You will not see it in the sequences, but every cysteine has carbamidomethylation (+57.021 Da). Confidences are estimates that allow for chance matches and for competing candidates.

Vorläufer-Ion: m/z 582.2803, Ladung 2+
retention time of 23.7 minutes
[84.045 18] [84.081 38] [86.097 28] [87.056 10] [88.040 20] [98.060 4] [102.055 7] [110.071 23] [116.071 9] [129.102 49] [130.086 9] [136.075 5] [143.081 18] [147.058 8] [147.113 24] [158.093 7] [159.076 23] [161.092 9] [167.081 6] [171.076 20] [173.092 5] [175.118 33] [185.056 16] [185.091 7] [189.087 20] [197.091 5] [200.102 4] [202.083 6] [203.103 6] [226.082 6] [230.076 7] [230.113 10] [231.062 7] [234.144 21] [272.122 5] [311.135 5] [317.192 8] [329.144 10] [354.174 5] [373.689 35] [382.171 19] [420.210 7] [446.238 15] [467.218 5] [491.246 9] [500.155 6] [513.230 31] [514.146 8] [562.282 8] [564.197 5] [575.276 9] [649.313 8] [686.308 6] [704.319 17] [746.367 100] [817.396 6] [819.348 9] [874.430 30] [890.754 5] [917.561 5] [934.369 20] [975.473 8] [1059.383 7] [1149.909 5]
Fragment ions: 84.081: imm. K-17, 88.040: imm. D, 129.102: y1-18, 130.086: y1-17, 147.113: y1, 161.092: a2, 171.076: b2-18, 189.087: b2, 230.113: internal TGA, 234.144: y2, 272.122: b3-18, 329.144: b4-18, 373.689: y8^2+, 420.210: y4, 491.246: y5, 513.230: internal PSAAAD, 562.282: y6, 649.313: y7, 746.367: y8, 817.396: y9, 874.430: y10, 975.473: y11
Candidates, best first:
* STTGAPSAAADSK: 99%
Modified residues: none
Molecular formula: C46H78N14O21
Calculated monoisotopic mass: 1162.5466 Da
Precursor mass error: -0.5 ppm
Intensity explained: 53%
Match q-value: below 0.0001
Source protein: E3 ubiquitin-protein ligase HECTD1 (Hectd1, Q69ZR2)
Organism: Mus musculus
Observed mass: 1162.546 Da
Order not shown by the fragments: S1-T2, A10-D11

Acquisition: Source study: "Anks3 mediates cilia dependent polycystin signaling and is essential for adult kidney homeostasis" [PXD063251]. Organism of origin: Mus musculus. Proteolysis: trypsin. Run on Q Exactive Plus.